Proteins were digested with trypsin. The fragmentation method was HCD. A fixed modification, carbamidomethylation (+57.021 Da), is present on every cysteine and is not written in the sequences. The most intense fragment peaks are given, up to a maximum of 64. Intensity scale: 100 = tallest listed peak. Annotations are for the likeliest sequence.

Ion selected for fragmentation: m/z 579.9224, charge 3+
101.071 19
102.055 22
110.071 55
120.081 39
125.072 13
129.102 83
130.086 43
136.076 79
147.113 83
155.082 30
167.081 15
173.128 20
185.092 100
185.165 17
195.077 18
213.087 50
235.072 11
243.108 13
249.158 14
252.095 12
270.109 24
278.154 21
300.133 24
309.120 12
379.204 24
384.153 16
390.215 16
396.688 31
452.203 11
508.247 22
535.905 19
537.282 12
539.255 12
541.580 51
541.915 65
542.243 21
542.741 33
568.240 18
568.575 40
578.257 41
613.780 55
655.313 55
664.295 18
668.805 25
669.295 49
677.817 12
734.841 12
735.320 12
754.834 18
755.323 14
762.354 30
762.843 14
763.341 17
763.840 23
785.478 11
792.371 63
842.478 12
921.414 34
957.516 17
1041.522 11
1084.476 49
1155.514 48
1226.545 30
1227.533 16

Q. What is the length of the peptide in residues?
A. It contains 15 residues.

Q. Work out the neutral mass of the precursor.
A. A neutral mass of 1736.745 Da follows from (m/z − 1.00728) × 3.

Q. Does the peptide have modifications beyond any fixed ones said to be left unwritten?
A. Yes, this peptide carries deamidation on N1.

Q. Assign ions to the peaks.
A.
| m/z | ion |
|---|---|
| 147.113 | y1 +K |
| 278.154 | y2 +M |
| 379.204 | y3 +T |
| 508.247 | y4 +E |
| 655.313 | y5 +F |
| 792.371 | y6 +H |
| 396.688 | y6(2+) |
| 921.414 | y7 +E |
| 1084.476 | y8 +Y |
| 542.741 | y8(2+) |
| 1155.514 | y9 +A |
| 578.257 | y9(2+) |
| 1226.545 | y10 +A |
| 613.780 | y10(2+) |
| 677.817 | y11(2+) +Q |
| 763.341 | y13(2+) +GN |
| 541.580 | y14(3+) +P |
| 213.087 | b2 +N(+0.98)P |
| 270.109 | b3 +G |
| 384.153 | b4 +N |
| 129.102 | y1-H2O |
| 130.086 | y1-NH3 |
| 452.203 | y7-H2O(2+) |
| 668.805 | y11-H2O(2+) |
| 669.295 | y11-NH3(2+) |
| 754.834 | y13-NH3(2+) |
| 195.077 | b2-H2O |
| 252.095 | b3-H2O |
| 185.092 | a2 |
| 155.082 | internal-PG |
| 243.108 | internal-NQ |
| 300.133 | internal-GNQ |
| 539.255 | internal-PGNQAA |
| 101.071 | imm Q |
| 102.055 | imm E |
| 110.071 | imm H |
| 120.081 | imm F |
| 136.076 | imm Y |
| 541.915 | y14(3+) 13C |
| 763.840 | y13(2+) 13C |

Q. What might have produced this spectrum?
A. {"N(+0.98)PGNQAAYEHFETMK": "90%", "NPGN(+0.98)QAAYEHFETMK": "5%"}
The site of the modification is ambiguous.